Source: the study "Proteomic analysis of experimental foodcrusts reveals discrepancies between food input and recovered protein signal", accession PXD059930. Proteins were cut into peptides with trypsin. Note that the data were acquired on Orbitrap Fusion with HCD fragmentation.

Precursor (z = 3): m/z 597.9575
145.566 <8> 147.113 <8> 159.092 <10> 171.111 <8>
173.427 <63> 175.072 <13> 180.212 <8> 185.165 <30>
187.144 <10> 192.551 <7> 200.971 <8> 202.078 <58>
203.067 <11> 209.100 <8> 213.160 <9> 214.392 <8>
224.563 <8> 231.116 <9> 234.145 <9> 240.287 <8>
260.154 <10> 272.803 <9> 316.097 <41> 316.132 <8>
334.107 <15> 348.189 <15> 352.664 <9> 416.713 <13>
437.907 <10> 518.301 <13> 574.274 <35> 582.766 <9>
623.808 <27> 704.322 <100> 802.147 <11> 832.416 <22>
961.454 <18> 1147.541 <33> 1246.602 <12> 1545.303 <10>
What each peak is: 147.11 y1, 159.09 immonium W, 175.07 a2, 185.17 internal-VI-CO, 203.07 b2, 213.16 internal-VI, 231.12 internal-MV, 234.15 y2, 316.10 b3-H2O, 316.13 internal-WE, 334.11 b3, 348.19 y4, 352.66 y8++, 416.71 y9++, 574.27 y11++, 623.81 y12++, 704.32 y8, 832.42 y9, 961.45 y10, 1147.54 y11, 1246.60 y12
Ranking:
#1 DSMVIVWEKPGSDGGSK (confidence 99%)
PTMs: none; Calculated monoisotopic mass: 1790.8509 Da; Mass error: -0.1 ppm; Bond coverage: 10 of 16; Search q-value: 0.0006; Measured neutral mass: 1790.851 Da; Order not shown by the fragments: D1-S2, V4-I5, P10-D13